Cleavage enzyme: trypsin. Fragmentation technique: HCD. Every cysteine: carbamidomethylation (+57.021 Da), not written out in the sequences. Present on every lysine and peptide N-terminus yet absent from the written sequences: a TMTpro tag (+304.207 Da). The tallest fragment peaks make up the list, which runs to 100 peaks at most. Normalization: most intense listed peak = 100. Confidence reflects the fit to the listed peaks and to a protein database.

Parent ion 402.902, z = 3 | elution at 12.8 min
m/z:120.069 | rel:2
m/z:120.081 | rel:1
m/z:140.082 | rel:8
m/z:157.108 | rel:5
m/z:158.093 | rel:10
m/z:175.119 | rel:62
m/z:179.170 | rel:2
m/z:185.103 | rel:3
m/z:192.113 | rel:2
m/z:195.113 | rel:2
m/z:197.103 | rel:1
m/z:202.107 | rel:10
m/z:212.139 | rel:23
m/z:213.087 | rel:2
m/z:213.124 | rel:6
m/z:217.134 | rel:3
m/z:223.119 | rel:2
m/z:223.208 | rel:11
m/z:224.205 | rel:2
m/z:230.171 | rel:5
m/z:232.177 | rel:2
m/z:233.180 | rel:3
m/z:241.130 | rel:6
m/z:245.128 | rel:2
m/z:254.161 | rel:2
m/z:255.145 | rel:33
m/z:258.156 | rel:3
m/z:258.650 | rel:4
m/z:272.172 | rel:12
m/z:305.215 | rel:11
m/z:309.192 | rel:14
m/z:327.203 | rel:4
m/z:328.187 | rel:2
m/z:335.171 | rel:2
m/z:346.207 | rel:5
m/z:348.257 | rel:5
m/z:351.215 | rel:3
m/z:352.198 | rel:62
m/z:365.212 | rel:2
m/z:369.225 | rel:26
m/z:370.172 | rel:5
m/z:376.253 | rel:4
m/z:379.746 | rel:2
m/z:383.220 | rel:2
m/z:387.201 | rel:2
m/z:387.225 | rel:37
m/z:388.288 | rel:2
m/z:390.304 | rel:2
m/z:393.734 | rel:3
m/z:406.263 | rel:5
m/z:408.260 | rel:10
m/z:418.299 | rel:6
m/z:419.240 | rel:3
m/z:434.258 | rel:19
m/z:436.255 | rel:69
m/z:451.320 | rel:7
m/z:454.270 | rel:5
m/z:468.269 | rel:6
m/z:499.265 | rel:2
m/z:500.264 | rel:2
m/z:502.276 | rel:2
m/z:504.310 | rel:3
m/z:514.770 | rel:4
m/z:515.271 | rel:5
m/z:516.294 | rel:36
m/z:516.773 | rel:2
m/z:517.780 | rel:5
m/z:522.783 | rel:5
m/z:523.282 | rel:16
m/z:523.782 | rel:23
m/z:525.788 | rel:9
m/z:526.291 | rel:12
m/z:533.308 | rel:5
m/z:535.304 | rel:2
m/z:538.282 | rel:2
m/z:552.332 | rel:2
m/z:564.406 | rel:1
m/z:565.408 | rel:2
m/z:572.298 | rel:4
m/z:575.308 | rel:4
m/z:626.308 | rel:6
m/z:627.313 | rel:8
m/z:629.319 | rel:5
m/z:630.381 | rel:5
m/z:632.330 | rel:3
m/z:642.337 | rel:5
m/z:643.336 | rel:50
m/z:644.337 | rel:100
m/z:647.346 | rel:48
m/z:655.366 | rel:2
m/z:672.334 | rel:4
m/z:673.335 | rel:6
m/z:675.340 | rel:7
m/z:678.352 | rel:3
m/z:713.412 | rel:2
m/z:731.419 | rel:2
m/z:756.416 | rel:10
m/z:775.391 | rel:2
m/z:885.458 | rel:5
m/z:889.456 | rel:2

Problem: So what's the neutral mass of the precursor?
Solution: Taking the proton mass 1.00728 off the m/z and then multiplying by 3 gives 1205.684 Da.

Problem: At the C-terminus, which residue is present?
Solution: Arginine, R.

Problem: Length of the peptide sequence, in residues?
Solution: The peptide has 7 residues.

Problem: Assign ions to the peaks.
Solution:
m/z 120.081: immonium F
m/z 157.108: y1-H2O
m/z 158.093: y1-NH3
m/z 175.119: y1
m/z 254.161: y2-H2O
m/z 255.145: y2-NH3
m/z 258.650: y4^2+
m/z 272.172: y2
m/z 305.215: whole tag
m/z 328.187: y5-NH3^2+
m/z 346.207: b3^2+
m/z 387.225: y6^2+
m/z 406.263: a1
m/z 419.240: y3
m/z 434.258: b1
m/z 468.269: b5^2+
m/z 499.265: y4-NH3
m/z 502.276: internal TRPF
m/z 516.294: y4
m/z 535.304: b2
m/z 655.366: y5-NH3
m/z 756.416: y6-NH3

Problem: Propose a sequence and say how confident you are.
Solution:
* ETRPFPR (prob. 99%)

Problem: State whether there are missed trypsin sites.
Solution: Missed sites: 0.

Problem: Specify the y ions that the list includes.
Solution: y1, y2, y3, y4 and y6.